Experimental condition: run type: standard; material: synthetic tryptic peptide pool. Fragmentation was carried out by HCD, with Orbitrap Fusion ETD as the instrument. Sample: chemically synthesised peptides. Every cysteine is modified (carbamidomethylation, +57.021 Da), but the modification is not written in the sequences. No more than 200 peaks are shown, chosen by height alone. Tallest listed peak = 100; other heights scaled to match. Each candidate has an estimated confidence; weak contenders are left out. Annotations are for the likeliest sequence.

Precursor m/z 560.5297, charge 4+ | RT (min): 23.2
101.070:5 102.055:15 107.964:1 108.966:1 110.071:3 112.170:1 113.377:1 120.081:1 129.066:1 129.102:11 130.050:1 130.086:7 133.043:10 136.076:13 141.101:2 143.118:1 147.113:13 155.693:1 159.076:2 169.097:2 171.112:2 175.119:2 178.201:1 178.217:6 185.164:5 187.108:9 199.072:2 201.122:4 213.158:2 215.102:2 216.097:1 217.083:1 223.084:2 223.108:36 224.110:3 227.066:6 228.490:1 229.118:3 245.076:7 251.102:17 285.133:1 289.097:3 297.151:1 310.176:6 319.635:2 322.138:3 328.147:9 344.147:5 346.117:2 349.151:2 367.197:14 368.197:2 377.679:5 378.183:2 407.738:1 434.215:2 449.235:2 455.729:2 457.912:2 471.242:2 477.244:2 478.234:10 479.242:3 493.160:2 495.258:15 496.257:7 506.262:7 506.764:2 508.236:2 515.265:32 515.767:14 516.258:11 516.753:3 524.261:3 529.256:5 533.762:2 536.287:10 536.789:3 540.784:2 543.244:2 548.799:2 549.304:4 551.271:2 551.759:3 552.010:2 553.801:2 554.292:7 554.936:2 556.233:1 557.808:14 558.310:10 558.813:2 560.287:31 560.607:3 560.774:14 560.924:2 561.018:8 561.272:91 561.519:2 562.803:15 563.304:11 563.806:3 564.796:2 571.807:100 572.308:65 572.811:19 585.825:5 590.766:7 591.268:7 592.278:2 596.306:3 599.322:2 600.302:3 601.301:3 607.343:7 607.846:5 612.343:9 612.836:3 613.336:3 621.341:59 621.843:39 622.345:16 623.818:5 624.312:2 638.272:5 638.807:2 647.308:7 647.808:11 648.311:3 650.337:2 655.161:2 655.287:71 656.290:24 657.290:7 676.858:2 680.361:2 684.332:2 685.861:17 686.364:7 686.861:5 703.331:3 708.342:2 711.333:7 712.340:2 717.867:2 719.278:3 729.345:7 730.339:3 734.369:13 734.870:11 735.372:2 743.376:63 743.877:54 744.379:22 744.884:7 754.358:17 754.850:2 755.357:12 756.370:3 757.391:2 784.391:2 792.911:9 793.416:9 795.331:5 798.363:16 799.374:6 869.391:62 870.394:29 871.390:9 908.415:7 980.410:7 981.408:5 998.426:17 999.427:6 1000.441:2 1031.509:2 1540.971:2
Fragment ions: 101.070: immonium Q, 102.055: immonium E, 110.071: immonium H, 129.102: y1-H2O+, 130.086: y1-NH3+, 133.043: immonium C(cam), 136.076: immonium Y, 141.101: a2+, 147.113: y1+, 169.097: b2+, 185.164: internal LV-CO, 187.108: internal DV-CO, 201.122: internal VE-CO, 213.158: internal LV, 215.102: internal DV, 217.083: internal ED-CO, 227.066: internal ED-H2O, 229.118: internal VE, 245.076: internal ED, 289.097: internal CQ, 310.176: y2+, 319.635: y5-NH3++, 328.147: y5++, 344.147: internal VED, 346.117: internal CQG, 349.151: internal QGY, 367.197: y3+, 368.197: y3+ 13C, 377.679: y6++, 378.183: y6++ 13C, 434.215: b4+, 477.244: y4-H2O+, 478.234: y4-NH3+, 479.242: y4-NH3+ 13C, 495.258: y4+, 496.257: y4+ 13C, 506.262: b10-H2O++, 506.764: b10-H2O++ 13C, 515.265: b10++, 515.767: b10++ 13C, 562.803: b11-H2O++, 563.304: b11-H2O++ 13C, 563.806: b11-H2O++ 13C2, 571.807: b11++, 572.308: b11++ 13C, 572.811: b11++ 13C2, 621.341: b12++, 621.843: b12++ 13C, 622.345: b12++ 13C2, 655.287: y5+, 656.290: y5+ 13C, 657.290: y5+ 13C2, 676.858: b13-H2O++, 685.861: b13++, 686.364: b13++ 13C, 686.861: b13++ 13C2, 734.369: b14-H2O++, 734.870: b14-H2O++ 13C, 735.372: b14-H2O++ 13C2, 743.376: b14++, 743.877: b14++ 13C, 744.379: b14++ 13C2, 744.884: b14++ 13C3, 754.358: y6+, 755.357: y6+ 13C, 756.370: y6+ 13C2, 784.391: b15-NH3++, 792.911: b15++, 793.416: b15++ 13C, 980.410: y8-H2O+, 981.408: y8-H2O+ 13C, 998.426: y8+, 999.427: y8+ 13C, 1000.441: y8+ 13C2
Peptide: APQHKGHTTALVEDVCQGYK (confidence 0.99)
Monoisotopic mass: 2238.0852 Da; Precursor error: +2.0 ppm